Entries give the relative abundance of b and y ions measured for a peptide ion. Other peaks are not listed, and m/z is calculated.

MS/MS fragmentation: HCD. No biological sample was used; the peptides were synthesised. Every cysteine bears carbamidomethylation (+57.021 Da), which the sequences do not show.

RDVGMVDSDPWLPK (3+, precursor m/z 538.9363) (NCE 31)
147.11 7 y1+
244.17 32 y2+
272.14 2 b2+
320.69 19 y5++
357.25 8 y3+
371.20 3 b3+
428.23 31 b4+
536.74 2 b10++
543.33 4 y4+
559.27 100 b5+
640.38 47 y5+
658.33 22 b6+
672.34 1 y12++
686.32 2 b12++
755.41 6 y6+
773.36 14 b7+
842.44 11 y7+
860.39 2 b8+
957.47 19 y8+
975.42 10 b9+
1056.54 3 y9+
1072.47 1 b10+
1258.55 2 b11+

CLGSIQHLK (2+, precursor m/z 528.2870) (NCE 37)
147.11 20 y1+
260.20 16 y2+
274.12 26 b2+
331.14 21 b3+
363.22 2 y6++
391.73 4 y7++
397.26 52 y3+
398.69 2 b7++
418.18 4 b4+
525.31 15 y4+
531.26 1 b5+
638.40 13 y5+
659.32 2 b6+
725.43 13 y6+
782.45 100 y7+
796.38 2 b7+
895.54 12 y8+

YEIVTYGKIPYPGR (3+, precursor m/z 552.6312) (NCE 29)
175.12 2 y1+
293.11 73 b2+
295.16 17 y5++
329.19 19 y3+
351.70 3 y6++
406.20 15 b3+
444.26 5 y8++
492.26 6 y4+
505.27 3 b4+
525.79 11 y9++
534.29 2 b9++
576.31 39 y10++
589.31 100 y5+
606.31 2 b5+
625.85 40 y11++
682.39 64 y12++
702.39 15 y6+
746.91 18 y13++
769.38 1 b6+
826.40 1 b7+
830.49 3 y7+
887.51 9 y8+
954.49 3 b8+
1050.57 3 y9+
1067.58 3 b9+
1151.62 4 y10+

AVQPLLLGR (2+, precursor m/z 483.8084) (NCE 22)
171.11 21 b2+
232.14 9 y2+
286.20 1 y5++
299.17 35 b3+
334.73 5 y6++
345.22 8 y3+
398.76 21 y7++
458.31 4 y4+
571.39 2 y5+
668.45 100 y6+
796.50 16 y7+

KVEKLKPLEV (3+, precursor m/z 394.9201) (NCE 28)
118.09 100 y1+
228.17 7 b2+
247.13 2 y2+
299.70 2 b5++
357.21 12 b3+
363.75 5 b6++
412.27 4 b7++
457.27 6 y4+
468.82 30 b8++
485.31 12 b4+
527.83 4 y9++
533.34 64 b9++
585.36 4 y5+
598.39 13 b5+
726.49 19 b6+

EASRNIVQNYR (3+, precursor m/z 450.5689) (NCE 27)
175.12 6 y1+
290.65 2 y4++
336.18 2 b6++
338.18 5 y2+
340.18 2 y5++
452.23 24 y3+
558.26 7 b5+
575.31 23 y9++
580.28 100 y4+
610.83 9 y10++
671.35 12 b6+
679.35 22 y5+
770.42 2 b7+

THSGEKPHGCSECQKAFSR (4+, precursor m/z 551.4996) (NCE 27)
175.12 2 y1+
239.11 28 b2+
326.15 3 b3+
409.22 4 y3+
448.72 3 y7++
480.26 10 y4+
521.90 6 y13+++
564.60 2 y14+++
608.35 4 y5+
626.62 11 y16+++
654.28 5 b12++
655.63 100 y17+++
665.29 10 y11++
733.82 4 y12++
782.34 5 y13++
798.32 2 b14++
896.44 2 y7+

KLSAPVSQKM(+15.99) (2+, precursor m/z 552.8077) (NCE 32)
166.05 93 y1+
242.19 26 b2+
294.15 50 y2+
329.22 14 b3+
400.26 33 b4+
422.21 14 y3+
509.24 45 y4+
596.38 26 b6+
683.41 12 b7+
705.36 100 y6+
776.40 24 y7+
811.47 36 b8+
863.43 95 y8+
939.56 24 b9+
976.51 31 y9+

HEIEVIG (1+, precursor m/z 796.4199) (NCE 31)
267.11 100 b2+
288.19 4 y3+
380.19 47 b3+
509.24 75 b4+
608.30 96 b5+
721.39 29 b6+

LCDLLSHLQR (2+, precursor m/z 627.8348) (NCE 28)
175.12 14 y1+
274.12 31 b2+
303.18 16 y2+
377.22 2 y6++
389.15 66 b3+
416.26 17 y3+
433.76 9 y7++
491.28 14 y8++
502.23 29 b4+
553.32 31 y4+
571.29 73 y9++
615.32 8 b5+
640.35 100 y5+
702.35 2 b6+
753.44 58 y6+
839.41 7 b7+
866.52 23 y7+
952.49 7 b8+
981.55 75 y8+
1080.55 6 b9+
1141.58 9 y9+

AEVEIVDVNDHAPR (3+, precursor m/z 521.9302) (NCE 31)
175.12 4 y1+
201.09 100 b2+
240.64 2 y4++
272.17 24 y2+
298.15 1 y5++
300.16 15 b3+
343.21 20 y3+
355.17 7 y6++
404.71 24 y7++
429.20 9 b4+
462.22 41 y8++
480.27 27 y4+
511.75 76 y9++
542.28 2 b5+
568.30 56 y10++
595.29 9 y5+
632.82 33 y11++
682.35 21 y12++
709.34 27 y6+
808.41 15 y7+
923.43 41 y8+
1022.50 24 y9+
1135.59 6 y10+

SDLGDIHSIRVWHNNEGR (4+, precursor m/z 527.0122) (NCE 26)
203.07 19 b2+
232.14 2 y2+
316.15 3 b3+
456.57 2 y11+++
475.23 2 y4+
488.20 1 b5+
502.26 10 y12+++
539.95 16 y13+++
578.29 11 y14+++
589.27 2 y5+
597.30 92 y15+++
634.99 100 y16+++
640.83 2 y10++
673.34 19 y17+++
684.35 9 y11++
752.88 6 y12++
895.45 1 y15++

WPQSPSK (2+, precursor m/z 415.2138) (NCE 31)
147.11 12 y1+
234.14 9 y2+
284.14 5 b2+
322.17 31 y6++
331.20 37 y3+
418.23 44 y4+
499.23 1 b4+
546.29 11 y5+
643.34 100 y6+